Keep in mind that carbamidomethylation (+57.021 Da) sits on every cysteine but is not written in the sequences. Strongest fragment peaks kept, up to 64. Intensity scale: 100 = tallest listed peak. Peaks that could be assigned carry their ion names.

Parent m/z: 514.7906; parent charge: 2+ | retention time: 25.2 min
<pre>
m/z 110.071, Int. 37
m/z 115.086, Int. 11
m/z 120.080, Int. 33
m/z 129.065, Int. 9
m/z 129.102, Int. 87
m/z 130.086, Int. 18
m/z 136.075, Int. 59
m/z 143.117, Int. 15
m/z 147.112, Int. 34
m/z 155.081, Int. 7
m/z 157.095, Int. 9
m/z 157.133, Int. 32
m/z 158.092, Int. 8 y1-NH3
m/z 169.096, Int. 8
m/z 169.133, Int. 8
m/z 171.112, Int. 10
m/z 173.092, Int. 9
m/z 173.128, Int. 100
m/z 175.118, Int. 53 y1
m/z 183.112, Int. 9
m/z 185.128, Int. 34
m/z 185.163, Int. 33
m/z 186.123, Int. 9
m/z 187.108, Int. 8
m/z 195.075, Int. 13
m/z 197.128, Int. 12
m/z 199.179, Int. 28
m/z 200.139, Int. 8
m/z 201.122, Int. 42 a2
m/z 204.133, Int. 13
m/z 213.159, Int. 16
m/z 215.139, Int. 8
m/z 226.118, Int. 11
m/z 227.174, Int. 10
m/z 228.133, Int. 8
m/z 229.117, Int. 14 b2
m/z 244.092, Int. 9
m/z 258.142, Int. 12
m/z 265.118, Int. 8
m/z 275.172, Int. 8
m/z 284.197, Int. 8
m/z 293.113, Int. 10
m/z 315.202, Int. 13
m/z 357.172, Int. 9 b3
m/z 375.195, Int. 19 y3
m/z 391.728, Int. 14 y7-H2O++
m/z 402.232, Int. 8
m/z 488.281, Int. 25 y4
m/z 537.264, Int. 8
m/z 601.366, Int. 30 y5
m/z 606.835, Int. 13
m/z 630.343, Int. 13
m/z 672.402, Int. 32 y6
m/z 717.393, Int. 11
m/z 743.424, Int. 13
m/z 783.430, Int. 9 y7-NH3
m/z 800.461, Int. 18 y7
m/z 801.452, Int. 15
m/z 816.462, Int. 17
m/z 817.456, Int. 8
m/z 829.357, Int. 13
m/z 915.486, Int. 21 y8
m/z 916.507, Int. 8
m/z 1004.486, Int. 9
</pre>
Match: LDQALLAER (confident)
Modifications: none
Intensity explained: 25%
Backbone bonds with an ion: 7 of 8
Order not fixed by the main ion series: A7-E8

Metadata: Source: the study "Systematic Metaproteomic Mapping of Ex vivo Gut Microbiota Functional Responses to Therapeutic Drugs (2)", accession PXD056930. Recorded for this sample: organism: human gut metagenome; material: feces (ex vivo cultured gut microbiota). Proteolytic enzyme: trypsin. Fragmentation was carried out by HCD, with Orbitrap Exploris 480 as the instrument.